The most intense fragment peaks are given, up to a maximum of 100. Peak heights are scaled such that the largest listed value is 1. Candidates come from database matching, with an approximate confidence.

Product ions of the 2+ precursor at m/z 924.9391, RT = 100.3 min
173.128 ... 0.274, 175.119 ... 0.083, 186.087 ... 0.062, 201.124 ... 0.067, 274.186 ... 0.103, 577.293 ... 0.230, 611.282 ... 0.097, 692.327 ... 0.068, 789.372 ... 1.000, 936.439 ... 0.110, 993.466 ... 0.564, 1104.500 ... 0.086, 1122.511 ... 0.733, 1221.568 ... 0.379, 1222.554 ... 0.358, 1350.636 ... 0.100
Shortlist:
* SIANNQVEGFPDSSEVR (99%)
Molecular formula: C77H121N23O30
Calculated monoisotopic mass: 1847.8650 Da
Error: -0.7 ppm
Backbone bonds with an ion: 10 of 16
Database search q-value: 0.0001
Neutral mass: 1847.864 Da
Residues the ladder does not order: S1-I2, A3-Q6, S13-E15
Ion assignments: 173.128 -> a2 | 175.119 -> y1 | 186.087 -> int AN | 201.124 -> b2 | 274.186 -> y2 | 577.293 -> y5 | 611.282 -> y11 2+ | 692.327 -> y6 | 789.372 -> y7 | 936.439 -> y8 | 993.466 -> y9 | 1104.500 -> y10-H2O | 1122.511 -> y10 | 1221.568 -> y11

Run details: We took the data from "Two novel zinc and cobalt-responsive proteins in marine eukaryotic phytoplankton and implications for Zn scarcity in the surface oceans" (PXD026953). Conditions of this sample: organism: Thalassiosira pseudonana; strain: CCMP1335; material: whole cells; treatment: zinc added (no cobalt); time: log phase; medium: EDTA-buffered trace metal seawater medium. Protease for the digest: trypsin. The spectra were recorded on Q Exactive.